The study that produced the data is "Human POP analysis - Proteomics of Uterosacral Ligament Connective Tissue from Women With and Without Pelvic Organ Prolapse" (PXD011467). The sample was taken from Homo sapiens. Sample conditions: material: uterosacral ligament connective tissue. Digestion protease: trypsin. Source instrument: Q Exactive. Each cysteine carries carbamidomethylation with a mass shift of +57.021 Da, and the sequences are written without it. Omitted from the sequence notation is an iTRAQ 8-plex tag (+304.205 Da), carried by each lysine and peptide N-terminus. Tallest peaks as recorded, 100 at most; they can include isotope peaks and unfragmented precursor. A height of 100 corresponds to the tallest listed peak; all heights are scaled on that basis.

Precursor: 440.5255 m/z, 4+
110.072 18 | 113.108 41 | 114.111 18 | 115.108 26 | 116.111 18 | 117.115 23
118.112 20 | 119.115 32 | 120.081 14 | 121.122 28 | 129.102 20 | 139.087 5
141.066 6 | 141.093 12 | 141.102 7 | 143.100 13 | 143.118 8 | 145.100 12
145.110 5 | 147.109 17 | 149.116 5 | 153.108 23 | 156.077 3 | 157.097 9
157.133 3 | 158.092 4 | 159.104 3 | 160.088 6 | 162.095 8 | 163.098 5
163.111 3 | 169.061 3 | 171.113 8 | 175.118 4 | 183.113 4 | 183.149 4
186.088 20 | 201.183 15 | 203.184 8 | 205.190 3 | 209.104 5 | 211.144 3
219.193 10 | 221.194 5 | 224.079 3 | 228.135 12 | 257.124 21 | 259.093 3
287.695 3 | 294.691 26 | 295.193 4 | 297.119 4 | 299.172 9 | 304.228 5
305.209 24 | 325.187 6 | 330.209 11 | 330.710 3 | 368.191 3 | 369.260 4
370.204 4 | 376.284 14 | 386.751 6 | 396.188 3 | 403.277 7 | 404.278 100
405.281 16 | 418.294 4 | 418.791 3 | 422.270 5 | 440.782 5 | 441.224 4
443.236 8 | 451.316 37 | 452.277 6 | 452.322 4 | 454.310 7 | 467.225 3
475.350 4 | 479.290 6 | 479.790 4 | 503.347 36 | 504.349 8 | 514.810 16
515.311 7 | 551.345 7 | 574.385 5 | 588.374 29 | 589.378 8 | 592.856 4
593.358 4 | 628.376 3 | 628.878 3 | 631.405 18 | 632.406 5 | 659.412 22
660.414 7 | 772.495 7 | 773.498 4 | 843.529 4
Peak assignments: 110.072 (immonium H), 113.108 (tag reporter), 114.111 (tag reporter), 115.108 (tag reporter), 116.111 (tag reporter), 117.115 (tag reporter), 118.112 (tag reporter), 119.115 (tag reporter), 121.122 (tag reporter), 129.102 (internal GV-CO), 143.118 (internal VA-CO), 157.097 (internal GV), 158.092 (internal AN-CO), 171.113 (internal VA), 186.088 (internal AN), 209.104 (internal AH), 228.135 (internal VAG), 257.124 (internal ANA), 294.691 (y(2) 2+), 295.193 (y(2) 2+ isotope), 299.172 (internal NAL), 305.209 (intact tag), 330.209 (y(3) 2+), 330.710 (y(3) 2+ isotope), 370.204 (internal ANAL), 376.284 (a(1)), 386.751 (y(4) 2+), 404.278 (b(1)), 405.281 (b(1) isotope), 422.270 (y(5) 2+), 451.316 (y(1)), 452.277 (y(11) 3+), 452.322 (y(1) isotope), 475.350 (a(2)), 479.290 (y(6) 2+), 479.790 (y(6) 2+ isotope), 503.347 (b(2)), 504.349 (b(2) isotope), 514.810 (y(7) 2+), 515.311 (y(7) 2+ isotope), 574.385 (b(3)), 588.374 (y(2)), 589.378 (y(2) isotope), 592.856 (y(9) 2+), 593.358 (y(9) 2+ isotope), 628.376 (y(10) 2+), 628.878 (y(10) 2+ isotope), 631.405 (b(4)), 632.406 (b(4) isotope), 659.412 (y(3)), 660.414 (y(3) isotope), 772.495 (y(4)), 773.498 (y(4) isotope), 843.529 (y(5))
Assignment: VVAGVANALAHK as its M+1 isotope, fairly confident
PTMs: only the fixed ones; Matched intensity: 74%; Cleavages seen: 11 of 11; Measured neutral mass: 1758.073 Da (M+1 peak); Order not fixed by the main ion series: none